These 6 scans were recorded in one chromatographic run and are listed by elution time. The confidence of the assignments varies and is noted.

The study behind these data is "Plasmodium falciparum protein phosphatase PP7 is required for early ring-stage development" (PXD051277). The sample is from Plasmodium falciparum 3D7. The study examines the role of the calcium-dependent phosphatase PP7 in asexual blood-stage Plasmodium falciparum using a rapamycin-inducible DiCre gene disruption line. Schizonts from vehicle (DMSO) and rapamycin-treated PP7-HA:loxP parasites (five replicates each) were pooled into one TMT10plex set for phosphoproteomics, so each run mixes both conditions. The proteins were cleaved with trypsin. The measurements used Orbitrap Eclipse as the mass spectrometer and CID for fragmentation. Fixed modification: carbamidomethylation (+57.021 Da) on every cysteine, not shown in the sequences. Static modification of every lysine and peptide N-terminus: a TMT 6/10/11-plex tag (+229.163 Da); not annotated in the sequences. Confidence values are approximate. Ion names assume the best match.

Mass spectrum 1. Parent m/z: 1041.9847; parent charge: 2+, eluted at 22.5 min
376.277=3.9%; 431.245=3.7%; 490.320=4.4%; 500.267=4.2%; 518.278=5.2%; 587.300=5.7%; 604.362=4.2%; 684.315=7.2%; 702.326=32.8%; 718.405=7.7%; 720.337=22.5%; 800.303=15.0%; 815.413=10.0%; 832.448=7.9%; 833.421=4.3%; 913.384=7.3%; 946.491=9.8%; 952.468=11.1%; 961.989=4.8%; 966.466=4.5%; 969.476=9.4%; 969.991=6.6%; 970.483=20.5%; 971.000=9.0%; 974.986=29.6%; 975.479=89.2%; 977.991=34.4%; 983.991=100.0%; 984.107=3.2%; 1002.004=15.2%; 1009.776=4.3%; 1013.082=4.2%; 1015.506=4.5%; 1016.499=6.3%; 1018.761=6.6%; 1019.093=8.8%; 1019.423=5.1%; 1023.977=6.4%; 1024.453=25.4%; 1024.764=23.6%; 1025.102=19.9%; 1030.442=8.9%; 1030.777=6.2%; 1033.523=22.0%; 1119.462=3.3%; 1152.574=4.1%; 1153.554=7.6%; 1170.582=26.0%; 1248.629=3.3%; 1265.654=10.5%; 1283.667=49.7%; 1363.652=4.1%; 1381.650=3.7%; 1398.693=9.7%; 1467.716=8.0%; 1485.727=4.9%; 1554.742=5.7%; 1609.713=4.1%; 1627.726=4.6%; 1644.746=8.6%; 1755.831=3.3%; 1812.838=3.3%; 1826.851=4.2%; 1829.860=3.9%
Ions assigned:
* 376.28 = y1 +K
* 490.32 = y2 +N
* 604.36 = y3 +N
* 718.41 = y4 +N
* 832.45 = y5 +N
* 946.49 = y6 +N
* 1033.52 = y7 +S
* 1170.58 = y8 +H
* 1283.67 = y9 +I
* 1398.69 = y10 +D
* 431.25 = b2 +SN
* 518.28 = b3 +S
* 800.30 = b5 +S[+79.9663]D
* 913.38 = b6 +I
* 1015.51 = y7-H2O
* 1016.50 = y7-NH3
* 1152.57 = y8-H2O
* 1265.65 = y9-H2O
* 1467.72 = y11-H3PO4
* 1554.74 = y12-H3PO4
* 500.27 = b3-H2O
* 587.30 = b4-H3PO4
* 702.33 = b5-H3PO4
* 815.41 = b6-H3PO4
* 952.47 = b7-H3PO4
* 1119.46 = b8-H2O
* 1153.55 = b9-H3PO4
* 1609.71 = b13-H3PO4
Sequence: SNSS[+79.9663]DIHSNNNNNK
Estimated probability: 0.75
Other contenders: SNS[+79.9663]SDIHSNNNNNK (prob. 0.25)
These differ only in where the modification sits.

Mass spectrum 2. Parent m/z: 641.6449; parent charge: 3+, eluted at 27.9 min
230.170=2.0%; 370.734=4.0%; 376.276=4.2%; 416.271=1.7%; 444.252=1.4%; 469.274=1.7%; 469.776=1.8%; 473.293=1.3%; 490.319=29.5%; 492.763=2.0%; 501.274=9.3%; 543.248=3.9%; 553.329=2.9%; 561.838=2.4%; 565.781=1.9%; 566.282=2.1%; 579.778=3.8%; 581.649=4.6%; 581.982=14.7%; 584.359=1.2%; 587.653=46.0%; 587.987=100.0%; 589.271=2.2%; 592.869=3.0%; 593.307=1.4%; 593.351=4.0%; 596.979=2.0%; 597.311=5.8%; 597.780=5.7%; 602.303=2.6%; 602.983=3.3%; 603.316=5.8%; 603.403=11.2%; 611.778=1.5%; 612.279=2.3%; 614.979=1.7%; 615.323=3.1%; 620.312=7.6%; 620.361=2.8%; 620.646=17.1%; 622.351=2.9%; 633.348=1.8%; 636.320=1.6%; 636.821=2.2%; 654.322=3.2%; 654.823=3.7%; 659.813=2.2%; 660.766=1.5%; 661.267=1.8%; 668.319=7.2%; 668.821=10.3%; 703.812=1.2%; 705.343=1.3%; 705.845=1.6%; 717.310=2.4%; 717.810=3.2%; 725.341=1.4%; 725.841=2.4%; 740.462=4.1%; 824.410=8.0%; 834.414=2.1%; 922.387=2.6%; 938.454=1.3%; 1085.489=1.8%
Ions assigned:
* 376.28 = y1 +K
* 490.32 = y2 +N
* 603.40 = y3 +I
* 740.46 = y4 +H
* 370.73 = y4^2
* 444.25 = y5^2 +M[+15.9949]
* 501.27 = y6^2 +N
* 602.30 = y8^2 +SD
* 416.27 = b2 +SV
* 553.33 = b3 +H
* 922.39 = b6 +S[+79.9663]SD
* 660.77 = b9^2 +NM[+15.9949]H
* 717.31 = b10^2 +I
* 473.29 = y2-NH3
* 469.27 = y6-CH4SO^2
* 492.76 = y6-NH3^2
* 705.34 = y10-H3PO4^2
* 622.35 = b4-H3PO4
* 824.41 = b6-H3PO4
* 938.45 = b7-H3PO4
* 1085.49 = b8-H3PO4
* 543.25 = b8-H3PO4^2
* 611.78 = b9-H3PO4^2
* 668.32 = b10-H3PO4^2
* 725.34 = b11-H3PO4^2
* 620.31 = precursor-CH4SO^3
* 230.17 = whole tag
* 469.78 = y6-CH4SO^2+i
* 661.27 = b9^2+i
* 668.82 = b10-H3PO4^2+i
* 705.85 = y10-H3PO4^2+i
* 717.81 = b10^2+i
* 725.84 = b11-H3PO4^2+i
Sequence: SVHS[+79.9663]SDNM[+15.9949]HINK
Estimated probability: 0.90
Other contenders: SVHSS[+79.9663]DNM[+15.9949]HINK (prob. 0.10)
These differ only in where the modification sits.

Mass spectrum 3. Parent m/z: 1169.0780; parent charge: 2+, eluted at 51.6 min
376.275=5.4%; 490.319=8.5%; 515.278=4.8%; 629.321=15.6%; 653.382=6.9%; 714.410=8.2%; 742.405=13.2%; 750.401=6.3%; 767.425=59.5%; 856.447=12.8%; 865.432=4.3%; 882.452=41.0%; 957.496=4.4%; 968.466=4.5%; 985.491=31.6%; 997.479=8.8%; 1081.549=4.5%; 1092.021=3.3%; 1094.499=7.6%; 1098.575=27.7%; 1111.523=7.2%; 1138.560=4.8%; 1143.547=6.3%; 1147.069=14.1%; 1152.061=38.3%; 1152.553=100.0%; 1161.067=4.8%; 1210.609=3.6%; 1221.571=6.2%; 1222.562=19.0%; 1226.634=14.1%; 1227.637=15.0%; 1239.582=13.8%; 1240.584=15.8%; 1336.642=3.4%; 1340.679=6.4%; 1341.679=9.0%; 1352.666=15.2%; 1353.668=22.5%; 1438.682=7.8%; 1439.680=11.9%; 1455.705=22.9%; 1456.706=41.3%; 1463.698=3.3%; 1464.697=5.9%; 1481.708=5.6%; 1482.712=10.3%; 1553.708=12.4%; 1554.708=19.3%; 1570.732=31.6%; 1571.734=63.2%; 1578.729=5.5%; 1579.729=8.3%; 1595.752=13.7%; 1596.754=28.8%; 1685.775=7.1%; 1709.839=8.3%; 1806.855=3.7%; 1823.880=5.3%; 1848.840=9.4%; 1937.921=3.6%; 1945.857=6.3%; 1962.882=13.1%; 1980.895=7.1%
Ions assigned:
* 376.28 = y1 +K
* 490.32 = y2 +N
* 653.38 = y3 +Y
* 767.43 = y4 +N
* 882.45 = y5 +D
* 997.48 = y6 +D
* 1111.52 = y7 +N
* 1239.58 = y8 +Q
* 1352.67 = y9 +I
* 1481.71 = y10 +E
* 1595.75 = y11 +N
* 515.28 = b3 +GNN
* 629.32 = b4 +N
* 742.41 = b5 +I
* 856.45 = b6 +N
* 985.49 = b7 +E
* 1098.58 = b8 +I
* 1226.63 = b9 +Q
* 1340.68 = b10 +N
* 1455.71 = b11 +D
* 1570.73 = b12 +D
* 750.40 = y4-NH3
* 865.43 = y5-NH3
* 1094.50 = y7-NH3
* 1221.57 = y8-H2O
* 1222.56 = y8-NH3
* 1463.70 = y10-H2O
* 1578.73 = y11-NH3
* 968.47 = b7-NH3
* 1081.55 = b8-NH3
* 1438.68 = b11-NH3
* 1553.71 = b12-NH3
* 714.41 = a5
* 957.50 = a7
* 1227.64 = b9+i
* 1240.58 = y8+i
* 1341.68 = b10+i
* 1353.67 = y9+i
* 1439.68 = b11-NH3+i
* 1464.70 = y10-H2O+i
* 1554.71 = b12-NH3+i
* 1579.73 = y11-NH3+i
Sequence: GNNNINEIQNDDNYNK
Estimated probability: 0.99

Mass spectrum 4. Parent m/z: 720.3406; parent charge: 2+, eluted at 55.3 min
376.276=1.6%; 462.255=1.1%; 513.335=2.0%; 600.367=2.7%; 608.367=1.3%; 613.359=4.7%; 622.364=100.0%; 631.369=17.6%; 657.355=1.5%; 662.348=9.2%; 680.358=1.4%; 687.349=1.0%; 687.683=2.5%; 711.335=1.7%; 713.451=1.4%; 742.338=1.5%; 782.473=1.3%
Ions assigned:
* 376.28 = y1 +K
* 513.34 = y2 +H
* 600.37 = y3 +S
* 713.45 = y4 +L
* 782.47 = y5-H3PO4
* 462.26 = b2-H3PO4
* 742.34 = b4-H3PO4
* 711.34 = precursor-H2O^2
Sequence: S[+79.9663]YS[+79.9663]LSHK
Estimated probability: 0.90

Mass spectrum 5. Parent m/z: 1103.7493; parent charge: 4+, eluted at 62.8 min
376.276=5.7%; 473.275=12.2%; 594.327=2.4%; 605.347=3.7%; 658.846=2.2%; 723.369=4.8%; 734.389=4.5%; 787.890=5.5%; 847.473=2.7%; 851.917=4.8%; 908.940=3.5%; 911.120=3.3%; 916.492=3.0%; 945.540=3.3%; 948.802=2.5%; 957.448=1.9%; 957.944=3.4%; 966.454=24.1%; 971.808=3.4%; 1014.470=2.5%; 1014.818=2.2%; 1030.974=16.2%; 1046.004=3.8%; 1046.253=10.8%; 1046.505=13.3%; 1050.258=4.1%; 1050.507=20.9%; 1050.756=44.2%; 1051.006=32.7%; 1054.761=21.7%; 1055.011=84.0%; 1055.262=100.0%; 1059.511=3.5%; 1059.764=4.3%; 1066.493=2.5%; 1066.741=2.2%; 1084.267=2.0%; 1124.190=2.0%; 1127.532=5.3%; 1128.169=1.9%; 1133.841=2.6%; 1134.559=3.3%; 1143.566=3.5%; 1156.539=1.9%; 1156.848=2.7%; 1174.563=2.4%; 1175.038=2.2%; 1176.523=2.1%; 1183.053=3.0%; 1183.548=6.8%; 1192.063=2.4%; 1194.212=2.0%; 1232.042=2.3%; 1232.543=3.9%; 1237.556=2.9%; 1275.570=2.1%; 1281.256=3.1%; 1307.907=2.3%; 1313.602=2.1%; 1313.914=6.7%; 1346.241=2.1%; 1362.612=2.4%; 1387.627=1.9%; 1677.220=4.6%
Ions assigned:
* 376.28 = y1 +K
* 605.35 = y3 +ND
* 734.39 = y4 +E
* 847.47 = y5 +I
* 1014.47 = y6 +S[+79.9663]
* 1176.52 = y15^2
* 945.54 = b4
* 473.28 = b4^2
* 594.33 = b6^2 +QN
* 658.85 = b7^2 +E
* 723.37 = b8^2 +E
* 787.89 = b9^2 +E
* 851.92 = b10^2 +Q
* 908.94 = b11^2 +N
* 966.45 = b12^2 +D
* 1030.97 = b13^2 +E
* 948.80 = b18^3
* 1307.91 = b26^3
* 1346.24 = b27^3 +D
* 916.49 = y6-H3PO4
* 1127.53 = y15-H3PO4^2
* 1192.06 = y16-H3PO4^2
* 1232.04 = y16-H2O^2
* 1232.54 = y16-NH3^2
* 957.45 = b12-H2O^2
* 957.94 = b12-NH3^2
Sequence: EKNDQNEEEQNDEPTNKNS[+79.9663]EEES[+79.9663]IENDK
Estimated probability: 0.75
Other contenders: EKNDQNEEEQNDEPT[+79.9663]NKNSEEES[+79.9663]IENDK (prob. 0.25)
These differ only in where the modification sits.

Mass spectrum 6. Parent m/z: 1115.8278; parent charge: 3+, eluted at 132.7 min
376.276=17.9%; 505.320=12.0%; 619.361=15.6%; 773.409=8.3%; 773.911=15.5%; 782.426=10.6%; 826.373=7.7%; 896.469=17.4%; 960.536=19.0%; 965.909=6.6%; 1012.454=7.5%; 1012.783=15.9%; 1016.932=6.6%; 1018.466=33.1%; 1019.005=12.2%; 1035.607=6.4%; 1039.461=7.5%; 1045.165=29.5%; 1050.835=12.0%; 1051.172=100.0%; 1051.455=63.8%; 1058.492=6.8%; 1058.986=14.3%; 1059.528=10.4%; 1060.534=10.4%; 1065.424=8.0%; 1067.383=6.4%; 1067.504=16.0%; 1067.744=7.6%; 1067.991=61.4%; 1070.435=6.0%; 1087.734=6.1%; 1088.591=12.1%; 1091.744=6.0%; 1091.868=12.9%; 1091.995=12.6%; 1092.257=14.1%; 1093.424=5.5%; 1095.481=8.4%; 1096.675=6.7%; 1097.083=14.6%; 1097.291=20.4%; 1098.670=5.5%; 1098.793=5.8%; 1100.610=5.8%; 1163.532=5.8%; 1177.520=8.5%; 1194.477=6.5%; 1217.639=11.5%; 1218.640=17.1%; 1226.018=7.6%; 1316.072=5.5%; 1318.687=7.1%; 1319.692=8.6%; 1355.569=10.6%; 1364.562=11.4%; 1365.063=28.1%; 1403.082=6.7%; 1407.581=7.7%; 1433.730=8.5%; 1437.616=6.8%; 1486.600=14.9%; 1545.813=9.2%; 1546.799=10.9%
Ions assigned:
* 376.28 = y1 +K
* 505.32 = y2 +E
* 619.36 = y3 +N
* 782.43 = y4 +Y
* 896.47 = y5 +N
* 1059.53 = y6 +Y
* 1355.57 = y8 +S[+79.9663]E
* 960.54 = b6
* 1088.59 = b7 +Q
* 1217.64 = b8 +E
* 1318.69 = b9 +T
* 1545.81 = b11 +NI
* 1060.53 = y6+i
* 1218.64 = b8+i
* 1319.69 = b9+i
Sequence: IFNQEVQETNIS[+79.9663]DYS[+79.9663]EYNYNEK
Estimated probability: 0.85
Other contenders: IFNQEVQETNISDY[+79.9663]S[+79.9663]EYNYNEK (prob. 0.10)
These differ only in where the modification sits.